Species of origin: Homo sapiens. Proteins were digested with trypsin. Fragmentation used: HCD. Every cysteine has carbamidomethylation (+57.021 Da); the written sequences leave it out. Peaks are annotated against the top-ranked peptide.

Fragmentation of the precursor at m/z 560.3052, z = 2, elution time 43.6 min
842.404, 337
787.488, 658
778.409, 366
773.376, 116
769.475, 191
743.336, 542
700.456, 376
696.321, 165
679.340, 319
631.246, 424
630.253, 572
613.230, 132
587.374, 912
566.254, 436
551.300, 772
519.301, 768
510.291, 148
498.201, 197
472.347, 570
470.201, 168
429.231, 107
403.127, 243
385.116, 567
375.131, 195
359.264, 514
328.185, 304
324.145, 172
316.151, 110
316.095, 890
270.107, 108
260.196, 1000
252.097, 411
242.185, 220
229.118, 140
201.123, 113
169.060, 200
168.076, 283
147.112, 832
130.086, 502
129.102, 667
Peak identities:
ion	m/z
y1 +K	147.112
y2 +L	260.196
y3 +V	359.264
y4 +I	472.347
y5 +D	587.374
y6 +L	700.456
y7 +S	787.488
y1-H2O	129.102
y1-NH3	130.086
y2-H2O	242.185
y7-H2O	769.475
b2-H2O	168.076
b2-NH3	169.060
b3-NH3	316.095
b4-NH3	403.127
b6-H2O	630.253
b7-H2O	743.336
b8-H2O	842.404
parent-H2O++	551.300
SL internal	201.123
LD internal	229.118
SLD internal	316.151
DIV internal	328.185
SLDI internal	429.231
Suggested sequence: QGM[Oxidation]SLDIVLK
Reliability: 99%
PTMs: oxidation on M3; Elemental formula: C48H86N12O16S; Calculated mass: 1118.6005 Da; Error: -4.2 ppm; Intensity explained: 70%; Bonds covered: 7 of 9; Source protein: PRKCA-binding protein (PICK1, Q9NRD5)